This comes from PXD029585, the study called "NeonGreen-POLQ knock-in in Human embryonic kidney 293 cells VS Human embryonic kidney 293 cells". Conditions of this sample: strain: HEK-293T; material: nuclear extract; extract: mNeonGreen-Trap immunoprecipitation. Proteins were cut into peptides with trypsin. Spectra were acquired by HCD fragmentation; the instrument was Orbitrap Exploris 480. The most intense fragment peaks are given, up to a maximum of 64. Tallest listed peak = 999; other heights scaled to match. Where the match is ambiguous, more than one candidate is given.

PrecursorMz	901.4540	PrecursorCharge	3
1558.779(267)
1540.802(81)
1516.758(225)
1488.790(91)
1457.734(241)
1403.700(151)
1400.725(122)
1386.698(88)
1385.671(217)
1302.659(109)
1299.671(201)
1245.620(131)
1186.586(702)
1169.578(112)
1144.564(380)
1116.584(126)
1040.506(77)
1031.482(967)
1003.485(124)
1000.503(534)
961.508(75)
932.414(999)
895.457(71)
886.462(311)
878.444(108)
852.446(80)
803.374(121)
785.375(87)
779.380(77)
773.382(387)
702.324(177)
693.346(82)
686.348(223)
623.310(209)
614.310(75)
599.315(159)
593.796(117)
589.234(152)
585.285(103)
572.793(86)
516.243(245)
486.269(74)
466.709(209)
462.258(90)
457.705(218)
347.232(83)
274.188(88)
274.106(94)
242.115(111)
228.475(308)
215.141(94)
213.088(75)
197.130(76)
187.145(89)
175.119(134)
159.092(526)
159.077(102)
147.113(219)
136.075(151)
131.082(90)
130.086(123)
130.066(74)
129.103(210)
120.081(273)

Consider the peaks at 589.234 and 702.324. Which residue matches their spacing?
A gap of 113.090 fits leucine or isoleucine (L/I), residue mass 113.084.

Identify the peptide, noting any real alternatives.
1. ARDMDLTEVITGTLWNLSSHDSIK, 99%

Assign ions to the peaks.
- y(1), 147.113
- y(3), 347.232
- y(4), 462.258
- y(5), 599.315
- y(6), 686.348
- y(7), 773.382
- y(8), 886.462
- y(9), 1000.503
- y(10), 1186.586
- y(10)++, 593.796
- y(11), 1299.671
- y(12), 1400.725
- y(13), 1457.734
- y(14), 1558.779
- b(5), 589.234
- b(6), 702.324
- b(7), 803.374
- b(8), 932.414
- b(8)++, 466.709
- b(9), 1031.482
- b(9)++, 516.243
- b(10), 1144.564
- b(10)++, 572.793
- b(11), 1245.620
- b(11)++, 623.310
- b(12), 1302.659
- b(13), 1403.700
- b(14), 1516.758
- y(1)-H2O, 129.103
- y(1)-NH3, 130.086
- y(10)-NH3, 1169.578
- y(10)-NH3++, 585.285
- y(14)-H2O, 1540.802
- b(7)-H2O, 785.375
- b(8)-H2O++, 457.705
- b(11)-H2O++, 614.310
- b(13)-H2O, 1385.671
- b(13)-H2O++, 693.346
- a(9), 1003.485
- prec-H2O+++, 895.457
- int TG-CO, 131.082
- int TG, 159.077
- int LT-CO, 187.145
- int LT-H2O, 197.130
- int LT, 215.141
- imm(W), 159.092